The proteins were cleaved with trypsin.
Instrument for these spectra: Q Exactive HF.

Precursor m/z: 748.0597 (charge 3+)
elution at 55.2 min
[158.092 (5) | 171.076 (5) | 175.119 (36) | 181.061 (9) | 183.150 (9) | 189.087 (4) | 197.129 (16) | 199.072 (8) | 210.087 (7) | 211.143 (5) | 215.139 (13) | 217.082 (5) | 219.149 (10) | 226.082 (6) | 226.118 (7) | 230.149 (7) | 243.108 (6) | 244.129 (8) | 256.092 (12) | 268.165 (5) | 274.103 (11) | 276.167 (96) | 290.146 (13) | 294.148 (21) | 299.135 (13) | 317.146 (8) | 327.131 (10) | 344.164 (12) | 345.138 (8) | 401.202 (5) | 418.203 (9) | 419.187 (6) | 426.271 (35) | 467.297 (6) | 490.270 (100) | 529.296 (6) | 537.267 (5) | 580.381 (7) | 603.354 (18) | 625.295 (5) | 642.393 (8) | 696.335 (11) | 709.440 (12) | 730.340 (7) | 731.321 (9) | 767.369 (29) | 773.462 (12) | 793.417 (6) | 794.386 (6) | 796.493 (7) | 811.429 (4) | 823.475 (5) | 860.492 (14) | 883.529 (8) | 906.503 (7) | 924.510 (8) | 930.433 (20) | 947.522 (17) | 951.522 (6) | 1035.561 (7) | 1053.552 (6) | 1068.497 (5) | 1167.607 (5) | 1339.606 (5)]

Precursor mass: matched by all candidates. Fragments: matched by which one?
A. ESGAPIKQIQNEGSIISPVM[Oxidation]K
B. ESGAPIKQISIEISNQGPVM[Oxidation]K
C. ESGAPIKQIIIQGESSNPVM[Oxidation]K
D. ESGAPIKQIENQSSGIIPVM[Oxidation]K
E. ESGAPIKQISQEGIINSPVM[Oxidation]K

Candidate D.

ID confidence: very likely
Annotated peaks:
| m/z | ion |
|---|---|
| 294.15 | y2 |
| 490.27 | y4 |
| 603.35 | y5 |
| 773.46 | y7 |
| 860.49 | y8 |
| 947.52 | y9 |
| 217.08 | b2 |
| 274.10 | b3 |
| 345.14 | b4 |
| 811.43 | b8 |
| 924.51 | b9 |
| 1053.55 | b10 |
| 1167.61 | b11 |
| 230.15 | y2-CH4SO |
| 426.27 | y4-CH4SO |
| 796.49 | y8-CH4SO |
| 883.53 | y9-CH4SO |
| 199.07 | b2-H2O |
| 256.09 | b3-H2O |
| 327.13 | b4-H2O |
| 537.27 | b6-H2O |
| 793.42 | b8-H2O |
| 906.50 | b9-H2O |
| 189.09 | a2 |
| 317.15 | a4 |
| 226.12 | GAP internal |
| 344.16 | PVM[Oxidation] internal |
| 467.30 | PIKQ internal |
| 580.38 | PIKQI internal |